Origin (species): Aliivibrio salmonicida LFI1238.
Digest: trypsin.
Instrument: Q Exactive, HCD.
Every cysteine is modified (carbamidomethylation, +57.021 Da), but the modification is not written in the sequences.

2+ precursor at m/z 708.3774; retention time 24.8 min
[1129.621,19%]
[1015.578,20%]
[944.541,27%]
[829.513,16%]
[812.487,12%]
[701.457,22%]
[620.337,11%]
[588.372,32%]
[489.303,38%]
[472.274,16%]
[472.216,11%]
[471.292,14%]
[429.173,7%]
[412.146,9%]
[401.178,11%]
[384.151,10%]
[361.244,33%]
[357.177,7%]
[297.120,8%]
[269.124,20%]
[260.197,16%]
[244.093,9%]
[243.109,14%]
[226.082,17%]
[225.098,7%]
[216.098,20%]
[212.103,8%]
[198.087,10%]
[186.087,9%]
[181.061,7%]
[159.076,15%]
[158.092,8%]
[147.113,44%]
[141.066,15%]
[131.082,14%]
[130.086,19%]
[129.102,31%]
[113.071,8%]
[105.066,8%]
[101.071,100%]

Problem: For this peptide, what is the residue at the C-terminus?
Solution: That is lysine (K).

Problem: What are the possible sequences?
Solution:
#1 ASQNADQLVQTLK [0.99]

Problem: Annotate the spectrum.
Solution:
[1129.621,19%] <y10>
[1015.578,20%] <y9>
[944.541,27%] <y8>
[829.513,16%] <y7>
[812.487,12%] <y7-17>
[701.457,22%] <y6>
[620.337,11%] <y11-18^2>
[588.372,32%] <y5>
[489.303,38%] <y4>
[472.274,16%] <y4-17>
[472.216,11%] <b5>
[471.292,14%] <y4-18>
[429.173,7%] <internal QNAD>
[412.146,9%] <unknown>
[401.178,11%] <b4>
[384.151,10%] <b4-17>
[361.244,33%] <y3>
[357.177,7%] <internal DQL>
[297.120,8%] <unknown>
[269.124,20%] <b3-18>
[260.197,16%] <y2>
[244.093,9%] <internal DQ>
[243.109,14%] <internal QN>
[226.082,17%] <unknown>
[225.098,7%] <unknown>
[216.098,20%] <internal SQ>
[212.103,8%] <unknown>
[198.087,10%] <internal SQ-18>
[186.087,9%] <internal NA>
[181.061,7%] <unknown>
[159.076,15%] <b2>
[158.092,8%] <internal NA-28>
[147.113,44%] <y1>
[141.066,15%] <b2-18>
[131.082,14%] <a2>
[130.086,19%] <y1-17>
[129.102,31%] <y1-18>
[113.071,8%] <unknown>
[105.066,8%] <unknown>
[101.071,100%] <Q immonium>

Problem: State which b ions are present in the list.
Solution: b2, b4 and b5.